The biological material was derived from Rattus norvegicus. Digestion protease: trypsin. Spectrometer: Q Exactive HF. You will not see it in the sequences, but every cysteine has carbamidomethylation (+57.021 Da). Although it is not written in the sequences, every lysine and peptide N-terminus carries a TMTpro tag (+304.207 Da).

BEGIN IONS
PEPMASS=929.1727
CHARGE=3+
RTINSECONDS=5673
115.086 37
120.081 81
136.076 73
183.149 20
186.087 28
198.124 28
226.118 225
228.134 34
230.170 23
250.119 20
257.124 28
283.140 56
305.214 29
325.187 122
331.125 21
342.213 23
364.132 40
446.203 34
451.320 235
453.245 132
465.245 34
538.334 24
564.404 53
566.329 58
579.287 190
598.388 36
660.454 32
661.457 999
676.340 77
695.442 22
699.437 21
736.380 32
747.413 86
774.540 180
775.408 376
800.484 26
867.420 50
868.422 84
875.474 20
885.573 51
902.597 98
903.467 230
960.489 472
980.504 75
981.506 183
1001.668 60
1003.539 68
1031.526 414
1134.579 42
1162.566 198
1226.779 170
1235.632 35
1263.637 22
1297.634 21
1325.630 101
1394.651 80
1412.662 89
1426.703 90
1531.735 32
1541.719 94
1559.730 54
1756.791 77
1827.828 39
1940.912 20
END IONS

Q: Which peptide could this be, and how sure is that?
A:
#1 CNPVQGAMYSFPQVQLPLK (0.99)

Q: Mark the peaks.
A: 661.457 -> y3 | 960.489 -> b6 | 1031.526 -> b7 | 775.408 -> b4 | 451.320 -> y1 | 903.467 -> b5 | 226.118 -> PQ internal | 1162.566 -> b8 | 579.287 -> b2 | 774.540 -> y4 | 1226.779 -> y8 | 453.245 -> PQVQ internal | 325.187 -> PVQ internal | 1325.630 -> b9 | 902.597 -> y5 | 1541.719 -> b11-H2O | 1412.662 -> b10 | 747.413 -> a4 | 120.081 -> immonium F | 1394.651 -> b10-H2O | 676.340 -> b3 | 136.076 -> immonium Y | 1001.668 -> y6 | 566.329 -> PQVQL internal | 1559.730 -> b11 | 564.404 -> y2 | 885.573 -> y5-NH3 | 465.245 -> b1 | 228.134 -> VQ internal | 1531.735 -> a11 | 305.214 -> tag ion | 257.124 -> QGA internal | 198.124 -> PQ-CO internal | 186.087 -> QG internal | 1297.634 -> a9 | 875.474 -> a5

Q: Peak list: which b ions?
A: b1, b2, b3, b4, b5, b6, b7, b8, b9, b10 and b11.